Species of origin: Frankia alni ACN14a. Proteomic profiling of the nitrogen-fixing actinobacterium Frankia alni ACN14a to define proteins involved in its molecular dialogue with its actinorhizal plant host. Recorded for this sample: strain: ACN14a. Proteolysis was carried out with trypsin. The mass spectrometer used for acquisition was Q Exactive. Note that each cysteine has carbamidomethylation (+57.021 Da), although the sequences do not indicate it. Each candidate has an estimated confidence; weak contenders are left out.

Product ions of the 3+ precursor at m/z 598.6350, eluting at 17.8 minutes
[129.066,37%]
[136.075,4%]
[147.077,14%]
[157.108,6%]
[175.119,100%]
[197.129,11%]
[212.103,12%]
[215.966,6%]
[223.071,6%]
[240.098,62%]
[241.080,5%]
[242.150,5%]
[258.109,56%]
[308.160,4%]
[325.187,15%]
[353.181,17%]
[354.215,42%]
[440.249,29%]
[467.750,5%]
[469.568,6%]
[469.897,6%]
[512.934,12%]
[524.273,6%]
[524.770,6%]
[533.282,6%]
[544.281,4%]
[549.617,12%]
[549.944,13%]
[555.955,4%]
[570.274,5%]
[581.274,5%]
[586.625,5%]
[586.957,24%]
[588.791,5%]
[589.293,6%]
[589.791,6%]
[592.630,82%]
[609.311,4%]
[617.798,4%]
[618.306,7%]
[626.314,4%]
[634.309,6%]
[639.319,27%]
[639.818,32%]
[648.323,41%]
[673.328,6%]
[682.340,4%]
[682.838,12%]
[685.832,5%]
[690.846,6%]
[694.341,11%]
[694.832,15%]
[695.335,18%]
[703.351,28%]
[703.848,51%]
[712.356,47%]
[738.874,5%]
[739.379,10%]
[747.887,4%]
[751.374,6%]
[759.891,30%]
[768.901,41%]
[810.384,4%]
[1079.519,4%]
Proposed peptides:
* EQIQTEADRATYGRR | 90%
Formula: C73H120N26O27
Explained intensity: 68%
Backbone bonds with an ion: 6 of 14
Precursor neutral mass: 1792.883 Da
Order taken from the database: E1-Q2, T5-E6, A7-D8, R9-R14
Assignments: 175.119 is y1, 440.249 is y7(2+), 533.282 is y9(2+), 648.323 is y11(2+), 712.356 is y12(2+), 768.901 is y13(2+), 512.934 is y13(3+), 258.109 is b2, 157.108 is y1-H2O, 524.273 is y9-H2O(2+), 524.770 is y9-NH3(2+), 589.293 is y10-NH3(2+), 639.319 is y11-H2O(2+), 639.818 is y11-NH3(2+), 703.351 is y12-H2O(2+), 703.848 is y12-NH3(2+), 759.891 is y13-H2O(2+), 240.098 is b2-H2O, 241.080 is b2-NH3, 353.181 is b3-H2O, 694.832 is b12-H2O(2+), 592.630 is prec-H2O(3+), 242.150 is int QI, 136.075 is Imm-Y, 589.791 is y10-NH3(2+) isotope, 695.335 is b12-H2O(2+) isotope